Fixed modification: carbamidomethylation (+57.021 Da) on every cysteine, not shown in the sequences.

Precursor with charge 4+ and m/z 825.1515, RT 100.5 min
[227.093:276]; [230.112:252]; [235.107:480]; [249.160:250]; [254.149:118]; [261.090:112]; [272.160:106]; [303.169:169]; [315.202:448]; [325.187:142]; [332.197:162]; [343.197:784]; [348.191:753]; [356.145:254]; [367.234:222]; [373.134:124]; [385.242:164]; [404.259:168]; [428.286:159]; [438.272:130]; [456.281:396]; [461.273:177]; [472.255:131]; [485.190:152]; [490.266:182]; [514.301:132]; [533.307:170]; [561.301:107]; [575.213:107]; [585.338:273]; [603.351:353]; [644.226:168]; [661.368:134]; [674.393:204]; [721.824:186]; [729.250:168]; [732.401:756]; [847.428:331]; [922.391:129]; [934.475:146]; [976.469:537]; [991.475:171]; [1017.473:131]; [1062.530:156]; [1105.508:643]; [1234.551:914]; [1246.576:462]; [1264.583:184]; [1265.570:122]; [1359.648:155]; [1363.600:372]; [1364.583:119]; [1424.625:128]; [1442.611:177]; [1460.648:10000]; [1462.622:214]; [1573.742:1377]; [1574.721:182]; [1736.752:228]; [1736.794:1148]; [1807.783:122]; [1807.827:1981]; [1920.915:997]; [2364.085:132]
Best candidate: ASAILFAMEGADSLIAYLPEEEEDAQETKR
Posterior probability: 99%
Alternatives: none found
Mods: none
Chemical formula: C143H225N35O52S
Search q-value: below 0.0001
Organism: Sordaria macrospora
Order taken from the database: A1-A3, M8-E9, D12-S13, T28-R30
Assigned peaks:
1460.65 → y(12)
1807.83 → y(15)
1573.74 → y(13)
1736.79 → y(14)
1920.92 → y(16)
1234.55 → y(10)
343.20 → b(4)
732.40 → y(6)
348.19 → int IAY
1105.51 → y(9)
976.47 → y(8)
235.11 → int AY
1246.58 → b(13)-H2O
315.20 → a(4)
456.28 → b(5)
1363.60 → y(11)
603.35 → b(6)
847.43 → y(7)
585.34 → b(6)-H2O
356.15 → int PEE
230.11 → b(3)
674.39 → b(7)
721.82 → y(12)-H2O^2+
1264.58 → b(13)
461.27 → int LIAY
991.48 → b(10)
533.31 → y(4)
404.26 → y(3)
385.24 → int SAIL
332.20 → int LFA
428.29 → a(5)
1062.53 → b(11)
1359.65 → b(14)-H2O
485.19 → int PEEE
934.48 → b(9)
325.19 → b(4)-H2O
661.37 → y(5)
2364.09 → y(21)
438.27 → b(5)-H2O
373.13 → int EGAD
254.15 → int SAI-H2O
261.09 → int ME
272.16 → int SAI

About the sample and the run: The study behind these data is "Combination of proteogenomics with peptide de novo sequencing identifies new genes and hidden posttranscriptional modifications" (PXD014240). The sample was sourced from Sordaria macrospora. Proteolytic enzyme: trypsin.